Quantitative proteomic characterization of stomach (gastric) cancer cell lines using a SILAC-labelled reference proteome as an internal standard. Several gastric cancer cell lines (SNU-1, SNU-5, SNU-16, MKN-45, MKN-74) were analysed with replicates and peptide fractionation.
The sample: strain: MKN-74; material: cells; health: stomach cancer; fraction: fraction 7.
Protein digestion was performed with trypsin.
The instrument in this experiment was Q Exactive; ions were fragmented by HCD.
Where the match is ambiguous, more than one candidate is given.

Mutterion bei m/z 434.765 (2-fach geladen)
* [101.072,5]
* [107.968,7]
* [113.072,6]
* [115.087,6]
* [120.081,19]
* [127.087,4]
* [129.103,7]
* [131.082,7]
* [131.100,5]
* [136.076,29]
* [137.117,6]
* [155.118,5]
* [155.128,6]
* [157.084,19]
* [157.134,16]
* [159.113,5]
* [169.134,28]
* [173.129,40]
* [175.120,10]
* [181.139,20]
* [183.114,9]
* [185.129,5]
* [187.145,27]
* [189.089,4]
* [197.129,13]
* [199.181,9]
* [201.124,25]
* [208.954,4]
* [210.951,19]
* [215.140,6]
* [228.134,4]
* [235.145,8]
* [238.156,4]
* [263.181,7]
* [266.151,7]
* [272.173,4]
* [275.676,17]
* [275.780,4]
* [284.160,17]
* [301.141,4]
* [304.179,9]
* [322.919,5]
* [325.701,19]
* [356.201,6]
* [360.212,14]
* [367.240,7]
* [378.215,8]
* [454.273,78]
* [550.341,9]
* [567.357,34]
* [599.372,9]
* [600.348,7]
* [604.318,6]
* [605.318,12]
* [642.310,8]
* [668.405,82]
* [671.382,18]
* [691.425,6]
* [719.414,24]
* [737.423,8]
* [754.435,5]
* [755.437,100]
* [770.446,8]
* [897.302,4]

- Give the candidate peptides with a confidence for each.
  ISTISSVR(+6.02) (confidence 99%)

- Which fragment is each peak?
  181.139 y1, 367.240 y3, 454.273 y4, 567.357 y5, 668.405 y6, 755.437 y7, 201.124 b2, 263.181 y2-NH3, 325.701 y6-H2O++, 737.423 y7-H2O, 183.114 b2-H2O, 284.160 b3-H2O, 173.129 a2, 187.145 TI-CO internal, 189.089 ST internal, 197.129 TI-H2O internal, 215.140 TI internal

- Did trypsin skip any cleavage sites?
  None.